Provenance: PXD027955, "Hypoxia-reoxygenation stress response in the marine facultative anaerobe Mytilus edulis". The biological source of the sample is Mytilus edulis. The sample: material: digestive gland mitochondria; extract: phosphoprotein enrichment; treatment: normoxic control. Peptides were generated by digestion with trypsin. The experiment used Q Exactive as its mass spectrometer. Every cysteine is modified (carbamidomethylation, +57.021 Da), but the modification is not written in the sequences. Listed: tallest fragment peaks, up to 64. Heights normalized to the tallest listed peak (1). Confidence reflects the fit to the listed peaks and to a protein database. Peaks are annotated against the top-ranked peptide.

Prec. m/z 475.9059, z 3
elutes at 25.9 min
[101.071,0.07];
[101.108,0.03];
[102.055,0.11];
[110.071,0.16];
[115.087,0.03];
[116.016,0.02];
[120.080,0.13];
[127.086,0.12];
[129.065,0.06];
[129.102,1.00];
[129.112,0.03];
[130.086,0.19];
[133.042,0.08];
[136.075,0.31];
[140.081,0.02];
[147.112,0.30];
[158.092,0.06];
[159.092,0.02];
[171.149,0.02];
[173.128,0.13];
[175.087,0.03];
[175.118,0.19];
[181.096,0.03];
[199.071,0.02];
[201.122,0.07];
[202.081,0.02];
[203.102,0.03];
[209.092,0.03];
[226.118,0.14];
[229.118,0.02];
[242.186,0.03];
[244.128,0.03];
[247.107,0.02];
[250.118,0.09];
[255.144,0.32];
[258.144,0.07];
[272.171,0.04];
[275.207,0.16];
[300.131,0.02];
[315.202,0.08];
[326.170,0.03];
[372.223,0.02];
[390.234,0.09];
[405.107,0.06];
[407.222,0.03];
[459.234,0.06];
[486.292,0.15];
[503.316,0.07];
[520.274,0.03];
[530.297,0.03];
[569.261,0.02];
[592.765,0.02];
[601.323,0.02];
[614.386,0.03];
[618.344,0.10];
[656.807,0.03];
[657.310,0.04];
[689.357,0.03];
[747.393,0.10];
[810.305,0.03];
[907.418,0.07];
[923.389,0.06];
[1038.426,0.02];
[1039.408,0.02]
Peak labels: y1 147.11, y2 275.21, y3 390.23, y4 503.32, y5 618.34, y6 747.39, y7 907.42, y9++ 592.77, y10++ 656.81, b2 242.19, b7 923.39, y1-H2O 129.10, y1-NH3 130.09, y3-H2O 372.22, y4-NH3 486.29, y5-NH3 601.32, int(CED) 405.11, immonium K 101.11, immonium E 102.06, immonium C(cam) 133.04, immonium Y 136.08, y10++ iso1 657.31
Candidate peptides:
- IKNYCEDIDKK - 99%
Modified residues: only the fixed ones | Chemical formula: C61H100N16O21S | Precursor mass error: -0.8 ppm | Precursor neutral mass: 1424.696 Da | Stretches of unproven order: N3-Y4